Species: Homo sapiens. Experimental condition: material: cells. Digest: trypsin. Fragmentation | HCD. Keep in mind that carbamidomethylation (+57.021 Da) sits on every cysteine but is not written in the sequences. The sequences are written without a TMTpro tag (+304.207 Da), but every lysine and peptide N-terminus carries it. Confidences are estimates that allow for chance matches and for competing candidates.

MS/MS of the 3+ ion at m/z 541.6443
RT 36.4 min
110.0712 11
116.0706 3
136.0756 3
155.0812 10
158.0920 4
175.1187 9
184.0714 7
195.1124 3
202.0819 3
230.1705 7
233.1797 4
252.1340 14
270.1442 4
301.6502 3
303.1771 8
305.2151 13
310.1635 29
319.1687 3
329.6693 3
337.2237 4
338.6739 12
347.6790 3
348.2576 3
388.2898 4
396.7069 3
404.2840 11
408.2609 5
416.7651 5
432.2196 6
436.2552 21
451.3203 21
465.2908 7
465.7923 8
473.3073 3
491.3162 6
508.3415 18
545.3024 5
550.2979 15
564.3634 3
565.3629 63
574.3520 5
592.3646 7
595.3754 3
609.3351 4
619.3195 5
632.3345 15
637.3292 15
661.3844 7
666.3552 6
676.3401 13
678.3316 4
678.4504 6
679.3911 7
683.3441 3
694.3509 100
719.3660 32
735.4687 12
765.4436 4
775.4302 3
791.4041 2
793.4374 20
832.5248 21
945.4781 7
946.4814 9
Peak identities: 451.3203: y1; 508.3415: y2; 565.3629: y3; 678.4504: y4; 735.4687: y5; 832.5248: y6; 416.7651: y6^2; 465.2908: y7^2; 436.2552: b1; 550.2979: b2; 637.3292: b3; 694.3509: b4; 791.4041: b5; 945.4781: b7; 491.3162: y2-NH3; 619.3195: b3-H2O; 676.3401: b4-H2O; 408.2609: a1; 609.3351: a3; 666.3552: a4; 155.0812: internal GP; 184.0714: internal NS-H2O; 195.1124: internal PP; 202.0819: internal NS; 252.1340: internal GPP; 305.2151: cleaved tag; 465.7923: y7^2+i
Best hit: MNSGPPGLGGK
Estimated confidence: confident, 99%
Other contenders: none in contention
Chemical formula: C58[13C]14H121N15[15N]4O20S
Explained intensity: 61%
Protein: Ribosome biogenesis regulatory protein homolog (RRS1, Q15050)
Protein positions: 342-352
Protein's organism: Homo sapiens